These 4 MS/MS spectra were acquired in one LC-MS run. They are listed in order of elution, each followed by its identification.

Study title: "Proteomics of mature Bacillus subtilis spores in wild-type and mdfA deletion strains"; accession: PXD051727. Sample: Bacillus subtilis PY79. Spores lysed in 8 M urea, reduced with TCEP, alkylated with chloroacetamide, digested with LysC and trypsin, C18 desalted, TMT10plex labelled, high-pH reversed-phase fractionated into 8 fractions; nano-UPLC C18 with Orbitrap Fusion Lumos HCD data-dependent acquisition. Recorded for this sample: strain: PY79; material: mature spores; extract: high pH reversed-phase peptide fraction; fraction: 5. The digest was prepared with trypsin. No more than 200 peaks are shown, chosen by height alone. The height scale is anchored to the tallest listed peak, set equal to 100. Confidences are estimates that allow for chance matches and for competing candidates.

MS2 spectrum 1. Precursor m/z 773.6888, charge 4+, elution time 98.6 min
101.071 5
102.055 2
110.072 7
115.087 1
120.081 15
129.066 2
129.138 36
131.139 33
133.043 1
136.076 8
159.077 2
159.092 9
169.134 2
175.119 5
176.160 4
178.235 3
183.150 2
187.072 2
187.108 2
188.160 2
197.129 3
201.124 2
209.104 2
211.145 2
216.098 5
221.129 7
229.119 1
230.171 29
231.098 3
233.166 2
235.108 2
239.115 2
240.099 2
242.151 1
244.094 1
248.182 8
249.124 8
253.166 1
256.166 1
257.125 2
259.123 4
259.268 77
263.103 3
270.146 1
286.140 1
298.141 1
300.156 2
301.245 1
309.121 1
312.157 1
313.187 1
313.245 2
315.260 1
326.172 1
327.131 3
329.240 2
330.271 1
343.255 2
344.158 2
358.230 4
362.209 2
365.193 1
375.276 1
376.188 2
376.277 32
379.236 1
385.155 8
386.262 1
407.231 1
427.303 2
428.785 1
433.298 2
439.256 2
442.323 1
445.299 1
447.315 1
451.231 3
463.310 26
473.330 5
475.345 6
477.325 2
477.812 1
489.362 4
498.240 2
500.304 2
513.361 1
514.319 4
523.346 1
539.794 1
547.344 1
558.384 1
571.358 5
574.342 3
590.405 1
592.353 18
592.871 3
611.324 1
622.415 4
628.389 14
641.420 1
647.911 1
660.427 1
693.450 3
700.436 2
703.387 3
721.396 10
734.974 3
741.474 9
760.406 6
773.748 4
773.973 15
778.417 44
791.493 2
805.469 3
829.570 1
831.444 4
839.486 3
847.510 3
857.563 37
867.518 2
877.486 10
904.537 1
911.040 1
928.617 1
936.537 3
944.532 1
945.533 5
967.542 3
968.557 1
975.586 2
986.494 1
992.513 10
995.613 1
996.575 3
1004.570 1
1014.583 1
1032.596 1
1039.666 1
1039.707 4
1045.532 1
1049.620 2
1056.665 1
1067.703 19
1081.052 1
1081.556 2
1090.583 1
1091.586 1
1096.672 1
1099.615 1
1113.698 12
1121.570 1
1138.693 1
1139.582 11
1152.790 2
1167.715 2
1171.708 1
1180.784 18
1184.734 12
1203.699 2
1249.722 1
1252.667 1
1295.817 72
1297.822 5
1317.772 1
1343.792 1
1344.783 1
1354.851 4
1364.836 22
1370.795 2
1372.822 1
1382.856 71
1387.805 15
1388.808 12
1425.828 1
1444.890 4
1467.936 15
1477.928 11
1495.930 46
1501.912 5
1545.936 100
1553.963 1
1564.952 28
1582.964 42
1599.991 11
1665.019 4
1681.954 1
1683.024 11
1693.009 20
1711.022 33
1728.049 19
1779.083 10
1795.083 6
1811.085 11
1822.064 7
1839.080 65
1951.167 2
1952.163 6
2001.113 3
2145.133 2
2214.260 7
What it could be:
- [TMT6plex]-QAAK[TMT6plex]PLLDSLSQQIFDVGEESK[TMT6plex] as its M+1 isotope: 0.99
Mods: a TMT 6/10/11-plex tag on the N-terminus, a TMT 6/10/11-plex tag on K4 and a TMT 6/10/11-plex tag on K22; Molecular formula: C129[13C]12H231N30[15N]3O43; Calculated monoisotopic mass: 3089.7217 Da; Backbone bonds with an ion: 20 of 21; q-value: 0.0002; Taxon: Bacillus subtilis
Peak labels: [(101.07, "Imm-Q"), (102.06, "Imm-E"), (120.08, "Imm-F"), (129.14, "tag reporter"), (131.14, "tag reporter"), (159.08, "int. GE-CO"), (183.15, "int. PL-CO"), (187.07, "int. GE"), (201.12, "int. SL"), (211.15, "int. PL"), (216.10, "int. SQ"), (229.12, "int. LD"), (230.17, "whole tag"), (235.11, "int. FD-CO"), (242.15, "int. QI"), (257.13, "int. QQ"), (263.10, "int. FD"), (286.14, "int. VGE"), (344.16, "int. SQQ"), (358.23, "b1+"), (376.19, "int. IFD"), (376.28, "y1+"), (439.26, "int. PLLD"), (445.30, "y2-H2O+"), (463.31, "y2+"), (477.81, "b5++"), (500.30, "b3+"), (574.34, "y3-H2O+"), (592.35, "y3+"), (703.39, "y4-H2O+"), (721.40, "y4+"), (760.41, "y5-H2O+"), (778.42, "y5+"), (829.57, "a4+"), (857.56, "b4+"), (877.49, "y6+"), (911.04, "b13-H2O++"), (992.51, "y7+"), (1039.71, "a6+"), (1067.70, "b6+"), (1121.57, "y8-H2O+"), (1139.58, "y8+"), (1152.79, "a7+"), (1180.78, "b7+"), (1252.67, "y9+"), (1295.82, "b8+"), (1354.85, "a9+"), (1364.84, "b9-H2O+"), (1382.86, "b9+"), (1467.94, "a10+"), (1477.93, "b10-H2O+"), (1495.93, "b10+"), (1564.95, "b11-H2O+"), (1582.96, "b11+"), (1683.02, "a12+"), (1693.01, "b12-H2O+"), (1711.02, "b12+"), (1811.09, "a13+"), (1822.06, "b13-NH3+"), (1839.08, "b13+"), (1952.16, "b14+"), (2214.26, "b16+")]

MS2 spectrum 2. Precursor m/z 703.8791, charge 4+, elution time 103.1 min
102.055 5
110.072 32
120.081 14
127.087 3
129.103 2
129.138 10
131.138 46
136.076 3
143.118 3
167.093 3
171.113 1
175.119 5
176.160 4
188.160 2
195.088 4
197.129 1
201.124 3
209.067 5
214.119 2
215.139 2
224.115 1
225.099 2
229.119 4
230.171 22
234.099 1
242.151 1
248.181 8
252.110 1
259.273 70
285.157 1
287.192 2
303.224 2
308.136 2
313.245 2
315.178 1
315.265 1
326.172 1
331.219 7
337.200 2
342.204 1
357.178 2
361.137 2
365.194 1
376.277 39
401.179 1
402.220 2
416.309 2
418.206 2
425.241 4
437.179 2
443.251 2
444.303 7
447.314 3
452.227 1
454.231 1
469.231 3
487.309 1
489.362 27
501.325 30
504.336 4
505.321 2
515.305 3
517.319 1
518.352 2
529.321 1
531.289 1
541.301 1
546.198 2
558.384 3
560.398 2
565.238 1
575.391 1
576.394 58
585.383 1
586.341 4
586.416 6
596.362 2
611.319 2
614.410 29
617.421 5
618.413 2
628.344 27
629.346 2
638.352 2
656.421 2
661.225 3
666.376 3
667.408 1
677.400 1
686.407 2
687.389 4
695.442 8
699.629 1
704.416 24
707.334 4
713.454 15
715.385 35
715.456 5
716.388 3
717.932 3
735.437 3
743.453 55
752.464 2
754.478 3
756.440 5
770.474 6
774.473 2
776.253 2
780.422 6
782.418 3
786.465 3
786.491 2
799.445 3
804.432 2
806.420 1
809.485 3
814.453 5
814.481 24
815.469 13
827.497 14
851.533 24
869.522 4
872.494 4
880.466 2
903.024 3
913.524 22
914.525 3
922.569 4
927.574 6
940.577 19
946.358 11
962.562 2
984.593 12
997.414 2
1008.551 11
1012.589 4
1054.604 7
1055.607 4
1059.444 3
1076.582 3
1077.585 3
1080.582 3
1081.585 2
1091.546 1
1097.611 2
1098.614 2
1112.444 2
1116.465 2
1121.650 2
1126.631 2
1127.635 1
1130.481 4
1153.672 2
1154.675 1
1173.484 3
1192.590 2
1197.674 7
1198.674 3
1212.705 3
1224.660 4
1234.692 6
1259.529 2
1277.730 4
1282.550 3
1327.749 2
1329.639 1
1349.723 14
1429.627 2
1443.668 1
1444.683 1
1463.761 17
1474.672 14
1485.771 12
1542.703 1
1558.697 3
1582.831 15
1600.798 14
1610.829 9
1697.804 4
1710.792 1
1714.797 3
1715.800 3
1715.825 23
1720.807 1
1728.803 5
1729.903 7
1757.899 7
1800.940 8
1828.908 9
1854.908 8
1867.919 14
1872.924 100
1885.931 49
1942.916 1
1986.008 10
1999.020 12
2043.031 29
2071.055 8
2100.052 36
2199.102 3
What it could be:
- [TMT6plex]-TLGIEAIGIDDNFFDLGGHSLK[TMT6plex] + a sodium ion in place of a proton (+21.982 Da) (site open): 0.90
Taxon: Bacillus subtilis
Peak labels: [(102.06, "Imm-E"), (110.07, "Imm-H"), (120.08, "Imm-F"), (129.14, "tag reporter"), (131.14, "tag reporter"), (143.12, "int. LG-CO"), (167.09, "int. GH-CO"), (171.11, "int. LG"), (195.09, "int. GH"), (201.12, "int. SL"), (225.10, "int. HS"), (229.12, "int. ID"), (230.17, "whole tag"), (242.15, "int. AIG"), (252.11, "int. GGH"), (303.22, "a1+"), (331.22, "b1+"), (365.19, "int. LGGH"), (376.28, "y1+"), (416.31, "a2+"), (444.30, "b2+"), (489.36, "y2+"), (501.33, "b3+"), (546.20, "int. D[Cation:Na]NFF"), (558.38, "y3-H2O+"), (576.39, "y3+"), (586.42, "a4+"), (614.41, "b4+"), (666.38, "y10-H2O++"), (695.44, "y4-H2O+"), (699.63, "prec-NH3++++"), (713.45, "y4+"), (715.46, "a5+"), (743.45, "b5+"), (752.46, "y5-H2O+"), (770.47, "y5+"), (809.49, "y6-H2O+"), (827.50, "y6+"), (922.57, "y7-H2O+"), (927.57, "b7+"), (940.58, "y7+"), (984.59, "b8+"), (1091.55, "y18-NH3++"), (1212.71, "b10+"), (1349.72, "b11+"), (1463.76, "b12+"), (1582.83, "a13+"), (1600.80, "y12+"), (1610.83, "b13+"), (1697.80, "y13-H2O+"), (1715.83, "y13+"), (1729.90, "a14+"), (1757.90, "b14+"), (1828.91, "y14+"), (1854.91, "b15-H2O+"), (1867.92, "y15-H2O+"), (1872.92, "b15+"), (1885.93, "y15+"), (1986.01, "b16+"), (1999.02, "y16+"), (2043.03, "b17+"), (2100.05, "b18+"), (2199.10, "y18+")]

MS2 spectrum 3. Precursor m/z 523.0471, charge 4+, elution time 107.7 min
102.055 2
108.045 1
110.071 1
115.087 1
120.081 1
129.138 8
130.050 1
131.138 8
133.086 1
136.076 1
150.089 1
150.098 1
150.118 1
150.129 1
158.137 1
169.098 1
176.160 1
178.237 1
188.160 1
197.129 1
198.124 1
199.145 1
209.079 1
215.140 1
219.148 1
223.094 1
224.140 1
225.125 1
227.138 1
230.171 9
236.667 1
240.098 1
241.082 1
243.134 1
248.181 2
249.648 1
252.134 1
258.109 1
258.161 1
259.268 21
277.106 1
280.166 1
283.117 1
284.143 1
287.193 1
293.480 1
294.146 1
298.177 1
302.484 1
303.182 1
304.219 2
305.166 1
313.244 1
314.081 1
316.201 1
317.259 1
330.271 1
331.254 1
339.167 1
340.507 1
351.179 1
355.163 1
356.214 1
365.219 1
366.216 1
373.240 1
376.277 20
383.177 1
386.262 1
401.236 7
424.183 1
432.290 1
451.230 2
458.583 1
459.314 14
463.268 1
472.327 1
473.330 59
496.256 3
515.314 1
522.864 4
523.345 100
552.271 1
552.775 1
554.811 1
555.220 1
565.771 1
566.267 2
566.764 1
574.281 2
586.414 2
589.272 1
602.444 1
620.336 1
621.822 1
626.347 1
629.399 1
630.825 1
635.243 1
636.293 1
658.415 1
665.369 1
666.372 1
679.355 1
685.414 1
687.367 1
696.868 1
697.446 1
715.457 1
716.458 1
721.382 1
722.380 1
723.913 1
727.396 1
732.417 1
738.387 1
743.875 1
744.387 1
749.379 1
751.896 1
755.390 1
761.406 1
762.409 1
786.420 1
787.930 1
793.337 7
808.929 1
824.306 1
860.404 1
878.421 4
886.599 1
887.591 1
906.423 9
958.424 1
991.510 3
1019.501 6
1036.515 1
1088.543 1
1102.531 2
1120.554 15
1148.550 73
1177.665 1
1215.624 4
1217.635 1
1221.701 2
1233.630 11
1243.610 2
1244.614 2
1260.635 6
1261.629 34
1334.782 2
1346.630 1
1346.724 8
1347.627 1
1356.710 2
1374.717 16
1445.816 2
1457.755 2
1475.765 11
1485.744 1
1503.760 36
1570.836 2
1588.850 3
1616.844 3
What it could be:
- [TMT6plex]-GNPQELIELLELPK[TMT6plex] + a calcium ion in place of two protons (+37.947 Da) (site open): 0.90
Taxon: Bacillus subtilis
Peak labels: [(102.06, "Imm-E"), (129.14, "tag reporter"), (131.14, "tag reporter"), (215.14, "int. EL-CO"), (225.13, "int. EL-H2O"), (230.17, "whole tag"), (240.10, "int. QE-H2O"), (243.13, "int. EL"), (258.11, "int. QE"), (287.19, "b1+"), (355.16, "int. PQE"), (373.24, "a2+"), (376.28, "y1+"), (401.24, "b2+"), (473.33, "y2+"), (554.81, "y7++"), (586.41, "y3+"), (626.35, "b4+"), (697.45, "y4-H2O+"), (715.46, "y4+"), (716.46, "y4+ isotope"), (727.40, "a5+"), (732.42, "y10++"), (755.39, "b5+"), (787.93, "y11-NH3++"), (1120.55, "a8+"), (1148.55, "b8+"), (1221.70, "y8+"), (1233.63, "a9+"), (1261.63, "b9+"), (1334.78, "y9+"), (1346.72, "a10+"), (1356.71, "b10-H2O+"), (1374.72, "b10+"), (1445.82, "y10-H2O+"), (1475.77, "a11+"), (1485.74, "b11-H2O+"), (1503.76, "b11+"), (1588.85, "a12+"), (1616.84, "b12+")]

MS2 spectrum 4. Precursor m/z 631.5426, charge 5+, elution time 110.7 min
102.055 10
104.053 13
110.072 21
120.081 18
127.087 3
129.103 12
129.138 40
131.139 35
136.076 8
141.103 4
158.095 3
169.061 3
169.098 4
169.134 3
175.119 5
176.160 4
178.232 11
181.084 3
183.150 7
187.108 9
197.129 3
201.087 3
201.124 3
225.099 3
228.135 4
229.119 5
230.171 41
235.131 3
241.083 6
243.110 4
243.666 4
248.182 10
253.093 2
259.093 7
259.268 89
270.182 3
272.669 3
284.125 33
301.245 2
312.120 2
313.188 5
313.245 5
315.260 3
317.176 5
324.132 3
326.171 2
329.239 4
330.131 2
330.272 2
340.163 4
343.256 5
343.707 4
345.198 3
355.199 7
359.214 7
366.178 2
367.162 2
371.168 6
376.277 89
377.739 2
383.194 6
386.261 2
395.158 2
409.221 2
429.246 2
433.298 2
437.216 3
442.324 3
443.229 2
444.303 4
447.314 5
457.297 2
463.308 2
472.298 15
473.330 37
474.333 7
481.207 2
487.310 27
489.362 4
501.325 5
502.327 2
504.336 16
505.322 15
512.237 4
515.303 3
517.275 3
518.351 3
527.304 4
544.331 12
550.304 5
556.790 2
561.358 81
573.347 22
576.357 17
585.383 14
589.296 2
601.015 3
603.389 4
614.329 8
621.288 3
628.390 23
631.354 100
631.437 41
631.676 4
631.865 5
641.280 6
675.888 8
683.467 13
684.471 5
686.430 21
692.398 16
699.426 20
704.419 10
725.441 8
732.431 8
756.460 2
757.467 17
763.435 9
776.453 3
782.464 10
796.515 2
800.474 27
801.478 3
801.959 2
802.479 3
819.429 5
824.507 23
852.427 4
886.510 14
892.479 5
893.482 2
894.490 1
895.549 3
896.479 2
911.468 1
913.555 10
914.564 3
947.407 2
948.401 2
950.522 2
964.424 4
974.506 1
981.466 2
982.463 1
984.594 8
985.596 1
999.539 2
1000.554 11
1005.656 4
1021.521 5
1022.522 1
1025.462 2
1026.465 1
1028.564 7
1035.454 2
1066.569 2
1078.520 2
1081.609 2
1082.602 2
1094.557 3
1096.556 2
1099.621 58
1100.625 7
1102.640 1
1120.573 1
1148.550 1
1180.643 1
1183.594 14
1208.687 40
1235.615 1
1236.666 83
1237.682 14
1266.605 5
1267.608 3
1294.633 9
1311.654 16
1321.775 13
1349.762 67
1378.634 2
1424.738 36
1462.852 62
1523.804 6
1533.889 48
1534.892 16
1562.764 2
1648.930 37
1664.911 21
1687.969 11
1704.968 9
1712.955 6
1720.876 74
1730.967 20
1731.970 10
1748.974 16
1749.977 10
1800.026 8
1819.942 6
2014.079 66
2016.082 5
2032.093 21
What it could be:
- [TMT6plex]-ELLNTLADHLLANTPADVEEAMGQK[TMT6plex] as its M+2 isotope: 0.99
Mods: a TMT 6/10/11-plex tag on the N-terminus and a TMT 6/10/11-plex tag on K25; Molecular formula: C131[13C]8H229N33[15N]2O45S; Calculated monoisotopic mass: 3150.6637 Da; Backbone bonds with an ion: 21 of 24; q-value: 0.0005; Taxon: Bacillus subtilis
Peak labels: [(102.06, "Imm-E"), (104.05, "Imm-M"), (110.07, "Imm-H"), (129.14, "tag reporter"), (131.14, "tag reporter"), (141.10, "int. PA-CO"), (169.10, "int. PA"), (201.09, "int. EA"), (201.12, "int. VE-CO"), (225.10, "int. DH-CO"), (228.14, "int. LN"), (229.12, "int. VE"), (230.17, "whole tag"), (241.08, "int. EE-H2O"), (253.09, "int. DH"), (259.09, "int. EE"), (272.67, "y3-NH3++"), (284.13, "int. PAD"), (312.12, "int. EEA-H2O"), (324.13, "int. ADH"), (330.13, "int. EEA"), (359.21, "b1+"), (366.18, "int. DHL"), (376.28, "y1+"), (383.19, "int. PADV"), (437.22, "int. LADH"), (444.30, "a2+"), (472.30, "b2+"), (487.31, "y2-NH3+"), (504.34, "y2+"), (512.24, "int. PADVE"), (544.33, "y3-NH3+"), (561.36, "y3+"), (585.38, "b3+"), (641.28, "int. PADVEE"), (692.40, "y4+"), (699.43, "b4+"), (763.44, "y5+"), (782.46, "b5-H2O+"), (800.47, "b5+"), (801.48, "b5+ isotope"), (802.48, "b5+ 2nd isotope"), (892.48, "y6+"), (893.48, "y6+ isotope"), (894.49, "y6+ 2nd isotope"), (895.55, "b6-H2O+"), (913.56, "b6+"), (914.56, "b6+ isotope"), (950.52, "b16-NH3++"), (984.59, "b7+"), (985.60, "b7+ isotope"), (1021.52, "y7+"), (1022.52, "y7+ isotope"), (1081.61, "b8-H2O+"), (1082.60, "b8-NH3+"), (1099.62, "b8+"), (1100.63, "b8+ isotope"), (1235.62, "y9+"), (1321.78, "a10+"), (1349.76, "b10+"), (1462.85, "b11+"), (1533.89, "b12+"), (1534.89, "b12+ isotope"), (1730.97, "b14-H2O+"), (1731.97, "b14-H2O+ isotope"), (1748.97, "b14+"), (1749.98, "b14+ isotope"), (2014.08, "b17-H2O+"), (2032.09, "b17+")]